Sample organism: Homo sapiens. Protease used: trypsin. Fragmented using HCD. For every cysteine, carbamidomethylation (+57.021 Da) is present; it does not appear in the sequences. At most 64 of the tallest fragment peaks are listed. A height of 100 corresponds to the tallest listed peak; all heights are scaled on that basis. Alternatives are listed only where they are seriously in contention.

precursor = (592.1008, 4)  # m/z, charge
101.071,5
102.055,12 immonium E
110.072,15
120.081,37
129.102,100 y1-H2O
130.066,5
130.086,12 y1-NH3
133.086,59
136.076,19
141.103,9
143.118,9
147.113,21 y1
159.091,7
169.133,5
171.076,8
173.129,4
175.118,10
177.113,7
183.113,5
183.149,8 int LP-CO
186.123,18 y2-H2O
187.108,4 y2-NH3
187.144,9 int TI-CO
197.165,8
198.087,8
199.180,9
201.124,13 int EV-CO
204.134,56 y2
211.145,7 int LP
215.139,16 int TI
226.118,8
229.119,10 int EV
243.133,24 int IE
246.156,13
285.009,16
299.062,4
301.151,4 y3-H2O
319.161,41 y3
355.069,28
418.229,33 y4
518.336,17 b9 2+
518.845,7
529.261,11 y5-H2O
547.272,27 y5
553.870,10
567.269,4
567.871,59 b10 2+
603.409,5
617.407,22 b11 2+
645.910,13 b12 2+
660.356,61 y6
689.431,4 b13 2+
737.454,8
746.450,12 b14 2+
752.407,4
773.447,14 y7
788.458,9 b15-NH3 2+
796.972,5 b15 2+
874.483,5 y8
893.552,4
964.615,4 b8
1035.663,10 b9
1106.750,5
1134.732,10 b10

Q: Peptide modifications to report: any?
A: Yes; deamidation on N20.

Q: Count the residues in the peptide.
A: Length: 22 residues.

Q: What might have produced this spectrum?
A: KIKDRLPLAVVGSNTIIEVN[Deamidated]GK (confidence 99%)